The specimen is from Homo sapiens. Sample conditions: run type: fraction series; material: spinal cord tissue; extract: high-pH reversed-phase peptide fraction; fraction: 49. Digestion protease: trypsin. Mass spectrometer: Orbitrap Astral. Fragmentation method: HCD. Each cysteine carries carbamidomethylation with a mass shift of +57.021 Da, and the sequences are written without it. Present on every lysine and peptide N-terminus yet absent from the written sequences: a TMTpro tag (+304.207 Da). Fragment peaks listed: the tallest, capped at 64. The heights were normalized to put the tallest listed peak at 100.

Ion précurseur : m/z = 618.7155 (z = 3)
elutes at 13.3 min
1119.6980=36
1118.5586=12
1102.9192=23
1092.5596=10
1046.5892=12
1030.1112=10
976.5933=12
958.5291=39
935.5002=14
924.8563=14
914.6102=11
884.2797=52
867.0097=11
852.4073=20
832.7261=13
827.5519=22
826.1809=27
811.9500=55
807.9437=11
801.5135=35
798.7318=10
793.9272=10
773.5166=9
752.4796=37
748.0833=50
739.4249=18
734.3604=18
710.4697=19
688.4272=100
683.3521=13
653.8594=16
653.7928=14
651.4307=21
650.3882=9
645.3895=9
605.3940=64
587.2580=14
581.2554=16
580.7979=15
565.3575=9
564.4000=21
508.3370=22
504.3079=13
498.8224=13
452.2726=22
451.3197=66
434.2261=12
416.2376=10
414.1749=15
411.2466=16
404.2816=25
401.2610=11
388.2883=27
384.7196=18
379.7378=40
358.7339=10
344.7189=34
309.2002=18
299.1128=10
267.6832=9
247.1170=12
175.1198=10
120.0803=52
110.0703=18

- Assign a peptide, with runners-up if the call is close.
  {"AQLAILGMTSLK": "99%"}

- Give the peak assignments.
  688.43 -> b4 | 451.32 -> y1 | 752.48 -> y4 | 801.51 -> b5 | 651.43 -> y3 | 564.40 -> y2 | 504.31 -> b2 | 773.52 -> a5

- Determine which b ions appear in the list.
  b2, b4 and b5.